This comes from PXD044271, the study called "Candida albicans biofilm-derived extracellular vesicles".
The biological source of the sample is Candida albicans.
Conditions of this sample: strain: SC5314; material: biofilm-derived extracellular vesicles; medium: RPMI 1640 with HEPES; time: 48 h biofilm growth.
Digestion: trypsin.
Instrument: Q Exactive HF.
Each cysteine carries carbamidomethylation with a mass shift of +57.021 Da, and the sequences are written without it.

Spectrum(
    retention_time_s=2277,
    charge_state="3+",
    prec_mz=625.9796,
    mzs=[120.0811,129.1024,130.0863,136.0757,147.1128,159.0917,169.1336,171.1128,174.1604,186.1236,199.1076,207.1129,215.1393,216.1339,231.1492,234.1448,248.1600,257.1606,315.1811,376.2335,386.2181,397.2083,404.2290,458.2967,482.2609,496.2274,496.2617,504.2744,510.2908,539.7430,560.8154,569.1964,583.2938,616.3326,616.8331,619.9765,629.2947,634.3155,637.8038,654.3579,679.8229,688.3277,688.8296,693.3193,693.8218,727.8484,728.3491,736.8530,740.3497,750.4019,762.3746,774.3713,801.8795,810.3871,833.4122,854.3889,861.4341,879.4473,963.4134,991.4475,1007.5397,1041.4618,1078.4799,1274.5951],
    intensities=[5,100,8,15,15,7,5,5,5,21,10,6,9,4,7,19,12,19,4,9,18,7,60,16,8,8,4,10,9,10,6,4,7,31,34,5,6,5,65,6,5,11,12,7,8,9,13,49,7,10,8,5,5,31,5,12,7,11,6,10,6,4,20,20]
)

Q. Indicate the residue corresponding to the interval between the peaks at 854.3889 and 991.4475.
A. The spacing comes out at 137.0586. That corresponds to histidine (H), residue mass 137.0589.

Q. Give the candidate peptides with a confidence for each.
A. AGKFPTPVSHNDDLYSK
Assignment confidence: very strong, 99%

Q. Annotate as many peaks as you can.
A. 129.10 y1-H2O, 637.80 y11^2, 404.23 b4, 736.85 y13^2, 810.39 y14^2, 186.12 int GK, 1078.48 y9, 1274.60 y11, 234.14 y2, 257.16 b3, 386.22 b4-H2O, 136.08 immonium Y, 147.11 y1, 728.35 y13-H2O^2 13C, 854.39 y7, 688.83 y12^2 13C, 688.33 y12^2, 539.74 y9^2, 991.45 y8, 199.11 y3^2, 510.29 y4, 376.23 a4, 727.85 y13-H2O^2, 482.26 int PTPVS, 130.09 y1-NH3, 496.23 y8^2, 397.21 y3, 583.29 y15^3, 740.35 y6, 629.29 y11-NH3^2, 619.98 prec-H2O^3, 801.88 y14-NH3^2, 120.08 b3-H2O^2, 216.13 y2-H2O